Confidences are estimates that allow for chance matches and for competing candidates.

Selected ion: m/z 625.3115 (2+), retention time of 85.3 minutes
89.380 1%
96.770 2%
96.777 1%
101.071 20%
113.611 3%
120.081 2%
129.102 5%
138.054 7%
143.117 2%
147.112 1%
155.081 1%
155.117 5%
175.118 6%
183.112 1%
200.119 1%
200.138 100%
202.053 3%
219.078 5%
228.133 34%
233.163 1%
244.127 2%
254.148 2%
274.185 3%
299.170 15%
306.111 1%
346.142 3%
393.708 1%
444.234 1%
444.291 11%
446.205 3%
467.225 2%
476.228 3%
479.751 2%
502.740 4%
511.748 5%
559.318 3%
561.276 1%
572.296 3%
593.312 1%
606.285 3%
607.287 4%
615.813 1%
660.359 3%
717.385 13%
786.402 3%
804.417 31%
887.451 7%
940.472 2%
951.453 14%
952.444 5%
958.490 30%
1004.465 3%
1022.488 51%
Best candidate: (+57.02)-AVAM(+15.99)SGTDGLVR
Match probability: 65%
Alternatives: n/a
Annotated peaks:
| m/z | ion |
|---|---|
| 175.118 | y1 |
| 274.185 | y2 |
| 444.291 | y4 |
| 559.318 | y5 |
| 660.359 | y6 |
| 717.385 | y7 |
| 804.417 | y8 |
| 951.453 | y9 |
| 476.228 | y9 2+ |
| 1022.488 | y10 |
| 511.748 | y10 2+ |
| 561.276 | y11 2+ |
| 228.133 | b2 |
| 299.170 | b3 |
| 446.205 | b4 |
| 786.402 | y8-H2O |
| 393.708 | y8-H2O 2+ |
| 887.451 | y9-CH4SO |
| 444.234 | y9-CH4SO 2+ |
| 467.225 | y9-H2O 2+ |
| 958.490 | y10-CH4SO |
| 479.751 | y10-CH4SO 2+ |
| 502.740 | y10-H2O 2+ |
| 101.071 | a1 |
| 200.138 | a2 |
| 593.312 | parent-CH4SO 2+ |
| 219.078 | AM(+15.99) internal |
| 306.111 | AM(+15.99)S internal |

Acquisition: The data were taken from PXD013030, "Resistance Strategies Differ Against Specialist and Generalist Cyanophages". The protease used was trypsin. The peptide ions were fragmented by HCD; the mass spectrometer was Q Exactive.